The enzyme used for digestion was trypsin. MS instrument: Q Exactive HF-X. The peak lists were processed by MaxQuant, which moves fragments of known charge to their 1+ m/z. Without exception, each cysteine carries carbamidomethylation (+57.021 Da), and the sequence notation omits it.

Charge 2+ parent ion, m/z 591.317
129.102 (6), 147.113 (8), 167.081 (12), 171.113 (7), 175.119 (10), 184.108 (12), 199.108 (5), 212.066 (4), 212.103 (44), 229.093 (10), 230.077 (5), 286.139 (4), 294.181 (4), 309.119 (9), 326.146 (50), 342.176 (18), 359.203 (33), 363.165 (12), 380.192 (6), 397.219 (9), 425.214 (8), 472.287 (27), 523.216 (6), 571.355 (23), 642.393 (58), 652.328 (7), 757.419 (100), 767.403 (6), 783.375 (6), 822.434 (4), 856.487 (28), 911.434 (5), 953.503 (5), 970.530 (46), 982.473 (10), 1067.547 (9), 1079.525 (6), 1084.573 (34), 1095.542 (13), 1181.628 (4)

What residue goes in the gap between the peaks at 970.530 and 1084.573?
The observed gap, 114.043, agrees with the residue mass of asparagine (N), 114.043.

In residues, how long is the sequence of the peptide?
Residue count: 11.

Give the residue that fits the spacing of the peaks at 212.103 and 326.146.
That is a gap of 114.043, so it matches asparagine (N) (residue mass 114.043).

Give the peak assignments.
ion	m/z
y1 +R	175.119
y3 +PS	359.203
y4 +L	472.287
y5 +V	571.355
y6 +A	642.393
y7 +D	757.419
y8 +V	856.487
y9 +N	970.530
y10 +N	1084.573
b2 +PN	212.103
b3 +N	326.146
b4 +V	425.214
y3-NH3	342.176
y9-NH3	953.503
y10-NH3	1067.547
b3-NH3	309.119
b5-NH3	523.216
a2	184.108
a4	397.219
prec	1181.628
internal AV	171.113
internal NN	229.093
internal VDA	286.139

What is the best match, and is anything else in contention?
PNNVDAVLPSR
ID confidence: 99%